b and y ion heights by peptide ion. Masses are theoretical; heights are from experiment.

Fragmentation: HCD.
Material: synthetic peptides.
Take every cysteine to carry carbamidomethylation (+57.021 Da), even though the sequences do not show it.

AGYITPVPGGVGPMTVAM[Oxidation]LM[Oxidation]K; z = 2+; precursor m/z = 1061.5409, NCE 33
[292.129,999] [b3]
[506.261,400] [b5]
[1420.700,283] [y14]
[710.853,243] [y14(2+)]
[1069.568,217] [b12]
[1110.536,209] [y10]
[625.305,206] [y5]
[603.314,194] [b6]
[294.148,169] [y2]
[1053.514,160] [y9]
[405.213,148] [b4]
[760.388,145] [y15(2+)]
[407.232,142] [y3]
[147.113,88] [y1]
[825.421,81] [y7]

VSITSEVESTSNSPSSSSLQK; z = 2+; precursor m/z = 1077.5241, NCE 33
[833.436,999] [y8]
[1309.623,666] [y13]
[1438.666,518] [y14]
[1121.543,502] [y11]
[920.468,386] [y9]
[1222.591,356] [y12]
[1537.734,322] [y15]
[649.352,269] [y6]
[475.287,246] [y4]
[562.320,197] [y5]
[401.239,180] [b4]
[617.314,163] [b6]
[275.171,115] [y2]

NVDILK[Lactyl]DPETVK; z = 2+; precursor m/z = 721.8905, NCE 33
[573.324,999] [y5]
[329.146,534] [b3]
[214.119,506] [b2]
[1229.662,484] [y10]
[1001.551,432] [y8]
[888.467,398] [y7]
[688.351,263] [y6]
[1114.635,162] [y9]
[442.230,145] [b4]
[347.229,96] [y3]
[555.314,85] [b5]
[147.113,84] [y1]
[501.279,45] [y8(2+)]
[246.181,40] [y2]
[476.271,16] [y4]
[870.457,16] [b7]
[755.430,12] [b6]